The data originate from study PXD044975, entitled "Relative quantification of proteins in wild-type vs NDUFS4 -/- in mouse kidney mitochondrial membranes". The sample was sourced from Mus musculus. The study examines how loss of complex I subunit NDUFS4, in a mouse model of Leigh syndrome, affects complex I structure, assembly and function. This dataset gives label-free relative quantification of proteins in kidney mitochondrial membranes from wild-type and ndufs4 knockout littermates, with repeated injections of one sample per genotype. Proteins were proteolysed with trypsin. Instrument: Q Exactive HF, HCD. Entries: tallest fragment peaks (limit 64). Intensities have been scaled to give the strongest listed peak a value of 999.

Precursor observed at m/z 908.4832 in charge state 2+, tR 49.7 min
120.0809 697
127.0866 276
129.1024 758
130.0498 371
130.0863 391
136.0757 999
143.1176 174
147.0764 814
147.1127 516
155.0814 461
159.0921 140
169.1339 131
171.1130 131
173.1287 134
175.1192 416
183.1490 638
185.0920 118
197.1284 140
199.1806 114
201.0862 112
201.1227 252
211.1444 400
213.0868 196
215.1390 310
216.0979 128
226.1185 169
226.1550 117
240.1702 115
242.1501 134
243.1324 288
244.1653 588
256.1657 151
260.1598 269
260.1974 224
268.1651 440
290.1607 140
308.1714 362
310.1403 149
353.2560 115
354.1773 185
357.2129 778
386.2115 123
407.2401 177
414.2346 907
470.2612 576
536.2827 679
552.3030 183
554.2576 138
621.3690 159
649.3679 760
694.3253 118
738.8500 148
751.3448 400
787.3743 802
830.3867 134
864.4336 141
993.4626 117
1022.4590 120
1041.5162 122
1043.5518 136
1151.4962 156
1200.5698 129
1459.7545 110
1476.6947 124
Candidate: GIHVEIPGAQAESLGPLQ
Conf.: 99%
Also possible: n/a
Cleavages seen: 9 of 17
Neutral mass: 1814.952 Da
Residues the ladder does not order: G1-I2, P7-L14
Annotated peaks: 147.08 y1 | 260.16 y2 | 357.21 y3 | 414.23 y4 | 171.11 b2 | 308.17 b3 | 407.24 b4 | 536.28 b5 | 649.37 b6 | 1459.75 b15 | 130.05 y1-NH3 | 242.15 y2-H2O | 243.13 y2-NH3 | 290.16 b3-H2O | 143.12 a2 | 621.37 a6 | 226.12 internal PGA | 268.17 internal IPG | 354.18 internal PGAQ | 554.26 internal PGAQAE